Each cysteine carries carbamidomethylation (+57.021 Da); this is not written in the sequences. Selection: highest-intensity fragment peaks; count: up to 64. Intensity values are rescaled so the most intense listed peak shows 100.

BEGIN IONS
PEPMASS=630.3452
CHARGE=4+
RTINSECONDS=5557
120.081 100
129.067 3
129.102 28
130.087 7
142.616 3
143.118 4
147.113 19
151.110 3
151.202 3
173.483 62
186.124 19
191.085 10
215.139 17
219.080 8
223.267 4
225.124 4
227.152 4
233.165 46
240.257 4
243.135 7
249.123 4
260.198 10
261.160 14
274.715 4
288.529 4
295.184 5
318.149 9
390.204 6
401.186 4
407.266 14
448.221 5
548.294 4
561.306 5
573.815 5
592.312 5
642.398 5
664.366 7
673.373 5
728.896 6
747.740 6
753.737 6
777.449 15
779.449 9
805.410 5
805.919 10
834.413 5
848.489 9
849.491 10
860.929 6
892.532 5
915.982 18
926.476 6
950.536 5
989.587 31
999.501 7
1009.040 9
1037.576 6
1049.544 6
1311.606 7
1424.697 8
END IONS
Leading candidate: FLEIGKFDLSQNHPLGMAIFLK (90%)
PTMs: none; Molecular formula: C119H184N28O30S; Bond coverage: 9 of 21; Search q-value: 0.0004; Protein match: Fatty acid synthase (FASN, P49327); Species: Homo sapiens
Assigned peaks:
120.08	immonium F
129.10	y1-18
130.09	y1-17
147.11	y1
186.12	int. GK
215.14	int. LE-28
225.12	int. LE-18
233.17	a2
243.14	int. LE
260.20	y2
261.16	b2
390.20	b3
407.27	y3
448.22	int. GKFD
779.45	y7
805.41	b14-17^2
892.53	y8
915.98	y16^2
989.59	y9

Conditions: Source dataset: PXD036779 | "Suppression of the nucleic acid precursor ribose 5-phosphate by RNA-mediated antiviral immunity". Derived from Homo sapiens. Conditions of this sample: strain: HEK293 (PKR suppressed); material: cells; time: 48 h after transfection; extract: GFP-Trap pull-down, tryptic digest. Digestion of the proteins employed trypsin. These spectra were measured on Orbitrap Fusion.